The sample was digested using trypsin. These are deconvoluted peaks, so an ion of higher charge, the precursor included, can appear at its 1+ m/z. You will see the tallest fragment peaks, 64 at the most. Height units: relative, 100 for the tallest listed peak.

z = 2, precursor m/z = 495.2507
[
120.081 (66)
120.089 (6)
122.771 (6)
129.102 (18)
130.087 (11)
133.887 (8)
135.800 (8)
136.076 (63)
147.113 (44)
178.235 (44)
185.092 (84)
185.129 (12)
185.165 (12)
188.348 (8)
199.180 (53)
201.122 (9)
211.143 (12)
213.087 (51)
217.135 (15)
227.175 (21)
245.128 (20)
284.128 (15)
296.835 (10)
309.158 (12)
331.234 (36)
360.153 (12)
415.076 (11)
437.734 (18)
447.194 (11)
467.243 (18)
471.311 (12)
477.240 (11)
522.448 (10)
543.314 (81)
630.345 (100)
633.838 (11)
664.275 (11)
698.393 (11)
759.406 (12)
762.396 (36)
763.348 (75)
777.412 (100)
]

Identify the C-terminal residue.
Lysine (K).

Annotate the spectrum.
777.41 is y7 | 630.35 is y6 | 185.09 is a2 | 543.31 is y5 | 120.08 is imm. F | 213.09 is b2 | 147.11 is y1 | 331.23 is y3 | 245.13 is PF internal | 437.73 is y8++ | 129.10 is y1-H2O | 217.14 is PF-CO internal | 185.13 is AL internal | 360.15 is b3 | 759.41 is y7-H2O | 447.19 is b4 | 130.09 is y1-NH3

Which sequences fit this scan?
* DPFSPDALK | high, 99%

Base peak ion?
The ion y7 accounts for m/z 777.412: the last 7 residues (FSPDALK), charge 1+.

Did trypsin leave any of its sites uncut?
None present.

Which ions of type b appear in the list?
b2, b3 and b4.

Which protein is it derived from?
Rab5 GDP/GTP exchange factor isoform X1 (LOC113504389, A0A7E5WP38, Trichoplusia ni), residues 635 to 643.